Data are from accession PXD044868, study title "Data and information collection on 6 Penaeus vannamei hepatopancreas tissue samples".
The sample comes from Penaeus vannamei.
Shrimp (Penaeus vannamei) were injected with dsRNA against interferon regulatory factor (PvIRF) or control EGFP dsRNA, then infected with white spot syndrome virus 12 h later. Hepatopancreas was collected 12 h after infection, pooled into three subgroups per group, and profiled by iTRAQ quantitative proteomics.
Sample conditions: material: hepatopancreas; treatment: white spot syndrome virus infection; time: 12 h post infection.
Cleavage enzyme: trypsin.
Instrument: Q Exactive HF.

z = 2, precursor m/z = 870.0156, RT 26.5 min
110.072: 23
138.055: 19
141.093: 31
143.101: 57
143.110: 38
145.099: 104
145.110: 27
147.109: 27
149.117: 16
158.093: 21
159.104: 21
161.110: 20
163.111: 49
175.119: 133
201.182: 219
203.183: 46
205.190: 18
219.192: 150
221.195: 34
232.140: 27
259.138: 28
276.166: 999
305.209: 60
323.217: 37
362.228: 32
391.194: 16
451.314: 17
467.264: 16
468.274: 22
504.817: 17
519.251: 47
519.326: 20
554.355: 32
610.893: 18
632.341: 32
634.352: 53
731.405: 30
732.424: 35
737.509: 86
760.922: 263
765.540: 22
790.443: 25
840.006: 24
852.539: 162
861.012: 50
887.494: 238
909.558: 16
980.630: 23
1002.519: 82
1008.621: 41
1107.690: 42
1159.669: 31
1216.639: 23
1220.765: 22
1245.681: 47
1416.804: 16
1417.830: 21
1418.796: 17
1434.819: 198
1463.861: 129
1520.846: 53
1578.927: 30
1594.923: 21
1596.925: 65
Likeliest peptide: (itraq8)-K(itraq8)DGVVLGADTR
Conf.: almost certain, 99%
Calculated monoisotopic mass: 1738.0199 Da; Share of listed intensity explained: 52%; Organism: Penaeus vannamei; Precursor neutral mass: 1738.017 Da; Specificity: one end was not made by the enzyme
Marked peaks: 158.093: y1-NH3 | 175.119: y1 | 259.138: y2-NH3 | 276.166: y2 | 391.194: y3 | 519.251: y5 | 554.355: b5++ | 610.893: b6++ | 632.341: y6 | 731.405: y7 | 737.509: b1 | 852.539: b2 | 861.012: precursor-H2O++ | 887.494: y9 | 909.558: b3 | 980.630: a4 | 1002.519: y10 | 1008.621: b4 | 1107.690: b5 | 1220.765: b6 | 1463.861: b9